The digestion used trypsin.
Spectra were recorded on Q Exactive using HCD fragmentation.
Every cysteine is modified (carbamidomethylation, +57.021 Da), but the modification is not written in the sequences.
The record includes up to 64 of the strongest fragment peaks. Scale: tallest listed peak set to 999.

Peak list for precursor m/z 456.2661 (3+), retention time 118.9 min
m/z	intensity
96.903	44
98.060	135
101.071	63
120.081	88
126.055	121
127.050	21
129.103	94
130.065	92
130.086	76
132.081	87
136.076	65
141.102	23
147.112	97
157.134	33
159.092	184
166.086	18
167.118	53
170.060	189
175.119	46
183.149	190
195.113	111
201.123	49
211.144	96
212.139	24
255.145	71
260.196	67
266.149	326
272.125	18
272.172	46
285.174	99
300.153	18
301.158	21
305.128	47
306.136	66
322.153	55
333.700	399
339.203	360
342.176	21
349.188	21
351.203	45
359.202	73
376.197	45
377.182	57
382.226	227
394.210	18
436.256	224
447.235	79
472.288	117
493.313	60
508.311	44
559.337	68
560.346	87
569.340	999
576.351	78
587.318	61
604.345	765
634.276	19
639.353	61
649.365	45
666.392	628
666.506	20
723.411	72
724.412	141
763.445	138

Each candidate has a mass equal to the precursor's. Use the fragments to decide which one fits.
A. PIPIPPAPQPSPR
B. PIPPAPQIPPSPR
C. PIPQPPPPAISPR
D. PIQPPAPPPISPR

Result: D, PIQPPAPPPISPR.

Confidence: 99%
Fragment ions:
imm Q 101.071
PP-CO internal 167.118
y1 175.119
a2 183.149
PP internal 195.113
IS internal 201.123
b2 211.144
y2-NH3 255.145
PPA internal 266.149
y2 272.172
y5²⁺ 285.174
y6²⁺ 333.700
b3 339.203
y3-NH3 342.176
y3 359.202
y7²⁺ 382.226
QPPA internal 394.210
b4 436.256
y4 472.288
y5 569.340
a6 576.351
b6-NH3 587.318
b6 604.345
y6-NH3 649.365
y6 666.392
y7 763.445